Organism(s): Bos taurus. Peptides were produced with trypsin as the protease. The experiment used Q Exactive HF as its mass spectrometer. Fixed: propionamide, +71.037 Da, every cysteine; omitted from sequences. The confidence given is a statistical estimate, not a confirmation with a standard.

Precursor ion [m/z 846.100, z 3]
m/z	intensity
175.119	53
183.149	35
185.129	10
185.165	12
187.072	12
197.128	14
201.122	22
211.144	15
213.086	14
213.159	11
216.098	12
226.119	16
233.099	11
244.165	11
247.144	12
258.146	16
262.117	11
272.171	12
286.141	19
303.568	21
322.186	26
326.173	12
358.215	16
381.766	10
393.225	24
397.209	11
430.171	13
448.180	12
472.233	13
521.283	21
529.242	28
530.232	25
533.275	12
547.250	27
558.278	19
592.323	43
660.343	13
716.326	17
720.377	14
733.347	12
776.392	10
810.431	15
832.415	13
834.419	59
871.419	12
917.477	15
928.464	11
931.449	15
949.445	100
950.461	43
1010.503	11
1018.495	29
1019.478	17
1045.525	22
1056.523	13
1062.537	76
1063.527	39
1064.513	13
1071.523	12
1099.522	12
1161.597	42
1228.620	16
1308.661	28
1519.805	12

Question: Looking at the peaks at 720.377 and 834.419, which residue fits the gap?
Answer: The two peaks differ by 114.042; this matches asparagine (N), residue mass 114.043.

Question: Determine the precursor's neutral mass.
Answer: The value is 2535.278 Da, the product of (m/z − 1.00728) and 3.

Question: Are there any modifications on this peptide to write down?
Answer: No, none to report.

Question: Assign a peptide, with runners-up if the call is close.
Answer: EGFNVSVVADPLFVLDNQAQAFR
ID confidence: confident

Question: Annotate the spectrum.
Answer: 175.119 y1 | 183.149 int(PL-CO) | 185.165 int(VL-CO) | 187.072 b2 | 211.144 int(PL) | 213.086 int(DP) | 213.159 int(VL) | 247.144 int(FV) | 262.117 int(FN) | 286.141 int(VAD) | 322.186 y2 | 393.225 y3 | 397.209 int(ADPL) | 430.171 b4-H2O | 448.180 b4 | 521.283 y4 | 529.242 b5-H2O | 530.232 b5-NH3 | 547.250 b5 | 592.323 y5 | 716.326 b7-NH3 | 720.377 y6 | 733.347 b7 | 832.415 b8 | 834.419 y7 | 931.449 y8-H2O | 949.445 y8 | 1018.495 b10 | 1062.537 y9 | 1161.597 y10 | 1228.620 b12 | 1308.661 y11

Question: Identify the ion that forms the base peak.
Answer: For m/z 949.445, the assignment is y8: the last 8 residues (DNQAQAFR), charge 1+.

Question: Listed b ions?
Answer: b2, b4, b5, b7, b8, b10 and b12.

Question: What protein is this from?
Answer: long-chain-fatty-acid--CoA ligase (SLC27A5, A6QM10), residues 651 to 673.